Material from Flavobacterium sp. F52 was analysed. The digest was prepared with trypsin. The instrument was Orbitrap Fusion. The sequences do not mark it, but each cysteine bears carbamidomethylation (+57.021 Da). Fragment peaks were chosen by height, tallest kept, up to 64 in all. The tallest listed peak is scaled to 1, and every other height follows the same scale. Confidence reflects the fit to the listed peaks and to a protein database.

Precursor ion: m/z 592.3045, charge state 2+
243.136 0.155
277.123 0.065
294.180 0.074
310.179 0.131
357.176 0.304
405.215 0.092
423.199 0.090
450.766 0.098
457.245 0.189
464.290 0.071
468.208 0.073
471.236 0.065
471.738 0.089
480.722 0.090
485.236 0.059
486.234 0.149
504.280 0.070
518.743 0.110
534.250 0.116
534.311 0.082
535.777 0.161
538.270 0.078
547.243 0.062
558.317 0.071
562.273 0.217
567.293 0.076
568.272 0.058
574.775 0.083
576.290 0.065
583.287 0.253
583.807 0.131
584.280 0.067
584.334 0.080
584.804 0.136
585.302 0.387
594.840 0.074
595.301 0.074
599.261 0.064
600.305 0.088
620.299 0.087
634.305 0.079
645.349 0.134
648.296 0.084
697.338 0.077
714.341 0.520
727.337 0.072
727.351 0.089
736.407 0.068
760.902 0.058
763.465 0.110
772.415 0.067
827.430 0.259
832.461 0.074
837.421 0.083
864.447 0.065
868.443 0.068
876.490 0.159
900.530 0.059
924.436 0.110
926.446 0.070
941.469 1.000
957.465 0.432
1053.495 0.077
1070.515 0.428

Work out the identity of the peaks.
294.180  y2+ +FK
457.245  y3+ +Y
585.302  y4+ +Q
714.341  y5+ +E
827.430  y6+ +L
941.469  y7+ +N
471.236  y7++
1070.515  y8+ +E
243.136  b2+ +IE
357.176  b3+ +N
727.351  b6+ +LEQ
567.293  y4-H2O+
568.272  y4-NH3+
405.215  y6-H2O++
924.436  y7-NH3+
1053.495  y8-NH3+
485.236  internal NLEQ

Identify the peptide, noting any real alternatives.
IENLEQYFK
How sure: 99%
Alternatives: none in contention

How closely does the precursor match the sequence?
Using the theoretical m/z of 592.3033, one obtains an error of +2.0 ppm.